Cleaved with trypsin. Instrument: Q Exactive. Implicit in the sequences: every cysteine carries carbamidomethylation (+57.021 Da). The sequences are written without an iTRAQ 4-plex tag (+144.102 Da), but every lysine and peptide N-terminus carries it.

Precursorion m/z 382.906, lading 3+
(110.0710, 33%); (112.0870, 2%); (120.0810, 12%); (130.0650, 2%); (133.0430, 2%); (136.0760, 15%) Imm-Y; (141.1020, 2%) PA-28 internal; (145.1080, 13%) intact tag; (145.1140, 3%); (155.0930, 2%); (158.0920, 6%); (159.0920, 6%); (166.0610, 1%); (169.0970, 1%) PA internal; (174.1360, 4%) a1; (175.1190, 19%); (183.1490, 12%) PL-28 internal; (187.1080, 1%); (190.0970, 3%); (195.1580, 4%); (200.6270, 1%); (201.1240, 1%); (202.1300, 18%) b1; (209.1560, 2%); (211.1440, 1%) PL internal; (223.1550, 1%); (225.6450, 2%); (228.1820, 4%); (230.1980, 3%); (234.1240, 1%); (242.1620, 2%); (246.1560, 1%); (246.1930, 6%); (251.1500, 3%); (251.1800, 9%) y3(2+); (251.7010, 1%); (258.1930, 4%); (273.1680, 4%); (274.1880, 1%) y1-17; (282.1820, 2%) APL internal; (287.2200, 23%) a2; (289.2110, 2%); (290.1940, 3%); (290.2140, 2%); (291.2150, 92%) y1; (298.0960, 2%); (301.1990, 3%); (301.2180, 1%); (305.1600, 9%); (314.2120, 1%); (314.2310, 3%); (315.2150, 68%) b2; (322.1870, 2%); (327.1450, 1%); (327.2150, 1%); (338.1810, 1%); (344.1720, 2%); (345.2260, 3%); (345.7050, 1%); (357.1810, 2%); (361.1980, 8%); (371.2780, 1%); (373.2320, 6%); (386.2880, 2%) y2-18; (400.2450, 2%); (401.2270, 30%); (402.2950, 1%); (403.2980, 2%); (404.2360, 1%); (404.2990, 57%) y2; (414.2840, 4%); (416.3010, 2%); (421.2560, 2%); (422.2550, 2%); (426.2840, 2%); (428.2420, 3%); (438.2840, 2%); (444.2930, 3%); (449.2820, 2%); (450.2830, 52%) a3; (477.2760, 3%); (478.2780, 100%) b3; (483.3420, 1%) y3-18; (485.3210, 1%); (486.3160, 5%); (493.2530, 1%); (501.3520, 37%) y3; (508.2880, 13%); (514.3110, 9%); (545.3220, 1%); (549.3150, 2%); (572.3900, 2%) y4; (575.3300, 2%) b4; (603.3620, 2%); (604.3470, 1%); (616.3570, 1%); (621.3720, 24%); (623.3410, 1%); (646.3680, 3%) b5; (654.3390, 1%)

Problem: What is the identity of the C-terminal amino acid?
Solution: Lysine (K).

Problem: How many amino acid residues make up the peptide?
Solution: 8 residues.

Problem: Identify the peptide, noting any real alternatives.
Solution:
1. GLYPAPLK - 90%

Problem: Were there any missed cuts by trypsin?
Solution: No missed sites.

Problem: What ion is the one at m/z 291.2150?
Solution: The ion observed at m/z 291.2150 is y1. It represents the last residue (K), charge 1+.

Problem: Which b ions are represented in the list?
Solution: b1, b2, b3, b4 and b5.